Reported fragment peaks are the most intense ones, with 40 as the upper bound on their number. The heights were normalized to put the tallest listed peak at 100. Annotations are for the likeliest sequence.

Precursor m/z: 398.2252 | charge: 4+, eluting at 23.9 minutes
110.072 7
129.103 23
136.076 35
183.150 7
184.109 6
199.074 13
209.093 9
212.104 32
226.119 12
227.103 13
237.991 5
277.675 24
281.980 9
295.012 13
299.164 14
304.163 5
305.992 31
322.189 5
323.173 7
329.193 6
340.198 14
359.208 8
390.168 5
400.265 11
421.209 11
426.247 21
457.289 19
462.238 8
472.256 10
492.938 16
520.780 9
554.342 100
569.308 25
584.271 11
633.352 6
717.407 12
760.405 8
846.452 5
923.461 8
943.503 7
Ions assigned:
400.27	y3
457.29	y4
554.34	y5
277.68	y5(2+)
717.41	y6
359.21	y6(2+)
846.45	y7
943.50	y8
472.26	y8(2+)
520.78	y9(2+)
569.31	y10(2+)
633.35	y11(2+)
492.94	y13(3+)
129.10	y1-18
183.15	a2
184.11	internal PN-28
209.09	internal PE-18
212.10	internal PN
227.10	internal PE
340.20	internal PNK
390.17	internal PEY
421.21	internal PPPE
584.27	internal PPPEY
136.08	Imm-Y
First choice: IPNKPPPEYPGPRK, probability 0.99
PTMs: none; Theoretical neutral mass: 1588.8726 Da; Precursor mass error: -0.5 ppm; Share of listed intensity explained: 71%; Bond coverage: 10 of 13; From protein: Tyrosine-protein phosphatase non-receptor type 14 (PTPN14, Q15678); Position in protein: 744-757; Taxon: Homo sapiens; Precursor neutral mass: 1588.872 Da; Residues the ladder does not order: P2-N3, P12-K14

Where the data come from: The origin of the sample is Homo sapiens. Protease: trypsin. Fragmentation type: HCD.